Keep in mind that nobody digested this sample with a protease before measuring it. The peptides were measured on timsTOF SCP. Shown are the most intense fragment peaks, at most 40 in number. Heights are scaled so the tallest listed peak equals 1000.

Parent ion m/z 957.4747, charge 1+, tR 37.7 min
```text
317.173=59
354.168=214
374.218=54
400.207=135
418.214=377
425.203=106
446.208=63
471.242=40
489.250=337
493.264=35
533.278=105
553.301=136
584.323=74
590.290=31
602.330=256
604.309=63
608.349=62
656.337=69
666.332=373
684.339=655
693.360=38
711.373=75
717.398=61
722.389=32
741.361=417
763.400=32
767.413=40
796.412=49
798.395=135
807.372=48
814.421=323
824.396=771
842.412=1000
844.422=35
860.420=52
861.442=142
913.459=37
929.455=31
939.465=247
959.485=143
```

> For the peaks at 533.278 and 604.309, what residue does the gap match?
A gap of 71.031 fits alanine (A), residue mass 71.037.

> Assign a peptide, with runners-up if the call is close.
1. (pyro)-QEIAKMGTP (very strong, 99%)

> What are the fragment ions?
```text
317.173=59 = ?
354.168=214 = b3+
374.218=54 = ?
400.207=135 = ?
418.214=377 = int(KMGT)
425.203=106 = b4+
446.208=63 = ?
471.242=40 = ?
489.250=337 = ?
493.264=35 = ?
533.278=105 = y5+
553.301=136 = b5+
584.323=74 = ?
590.290=31 = ?
602.330=256 = ?
604.309=63 = y6+
608.349=62 = ?
656.337=69 = a6+
666.332=373 = b6-H2O+
684.339=655 = b6+
693.360=38 = ?
711.373=75 = ?
717.398=61 = y7+
722.389=32 = ?
741.361=417 = b7+
763.400=32 = ?
767.413=40 = ?
796.412=49 = ?
798.395=135 = ?
807.372=48 = ?
814.421=323 = a8+
824.396=771 = b8-H2O+
842.412=1000 = b8+
844.422=35 = ?
860.420=52 = ?
861.442=142 = ?
913.459=37 = ?
929.455=31 = ?
939.465=247 = prec-H2O+
959.485=143 = ?
```

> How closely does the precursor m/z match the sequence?
Expected m/z 957.4710; deviation +3.9 ppm.